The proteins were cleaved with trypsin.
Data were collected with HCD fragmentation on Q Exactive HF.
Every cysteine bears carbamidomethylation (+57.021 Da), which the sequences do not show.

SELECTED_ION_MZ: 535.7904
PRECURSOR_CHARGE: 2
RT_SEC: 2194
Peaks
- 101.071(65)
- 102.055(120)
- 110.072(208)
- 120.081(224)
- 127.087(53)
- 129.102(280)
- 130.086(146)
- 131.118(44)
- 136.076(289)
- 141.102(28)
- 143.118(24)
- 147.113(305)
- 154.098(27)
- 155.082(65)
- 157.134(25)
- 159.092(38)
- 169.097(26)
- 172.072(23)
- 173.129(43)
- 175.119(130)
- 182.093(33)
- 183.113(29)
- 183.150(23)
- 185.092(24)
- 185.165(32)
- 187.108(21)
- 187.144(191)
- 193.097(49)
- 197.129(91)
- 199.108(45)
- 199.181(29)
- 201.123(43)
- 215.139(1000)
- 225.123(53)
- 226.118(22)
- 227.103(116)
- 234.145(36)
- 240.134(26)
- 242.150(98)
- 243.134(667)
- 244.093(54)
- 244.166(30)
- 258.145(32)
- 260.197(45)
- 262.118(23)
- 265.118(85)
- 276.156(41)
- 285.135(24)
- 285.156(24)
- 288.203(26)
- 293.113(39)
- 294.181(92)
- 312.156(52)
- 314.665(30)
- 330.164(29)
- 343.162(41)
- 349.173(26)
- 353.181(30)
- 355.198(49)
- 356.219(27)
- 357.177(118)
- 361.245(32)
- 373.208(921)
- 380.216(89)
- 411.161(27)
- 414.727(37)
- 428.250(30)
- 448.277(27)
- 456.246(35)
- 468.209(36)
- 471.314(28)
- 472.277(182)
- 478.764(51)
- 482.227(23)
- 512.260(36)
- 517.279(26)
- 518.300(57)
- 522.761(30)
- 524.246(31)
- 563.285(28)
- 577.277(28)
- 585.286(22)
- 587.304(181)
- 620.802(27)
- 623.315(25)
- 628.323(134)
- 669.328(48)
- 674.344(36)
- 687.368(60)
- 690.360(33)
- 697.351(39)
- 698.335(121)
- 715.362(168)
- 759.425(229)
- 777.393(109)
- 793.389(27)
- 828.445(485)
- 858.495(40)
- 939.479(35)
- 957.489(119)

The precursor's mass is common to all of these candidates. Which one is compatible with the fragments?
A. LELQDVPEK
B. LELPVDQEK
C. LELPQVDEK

Option: A; peptide: LELQDVPEK.

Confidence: 99%
Ion assignments:
immonium Q: 101.071
immonium E: 102.055
y1-H2O+: 129.102
y1-NH3+: 130.086
y1+: 147.113
internal VP: 197.129
internal PE-CO: 199.108
a2+: 215.139
b2-H2O+: 225.123
internal PE: 227.103
internal LQ: 242.150
b2+: 243.134
internal QD: 244.093
y2-H2O+: 258.145
y2+: 276.156
internal DVP: 312.156
internal QDV: 343.162
y3-H2O+: 355.198
b3+: 356.219
internal LQD: 357.177
y3+: 373.208
y7++: 414.727
internal LQDV: 456.246
y4+: 472.277
y5+: 587.304
y6-H2O+: 697.351
y6-NH3+: 698.335
y6+: 715.362
y7+: 828.445
y8-H2O+: 939.479
y8+: 957.489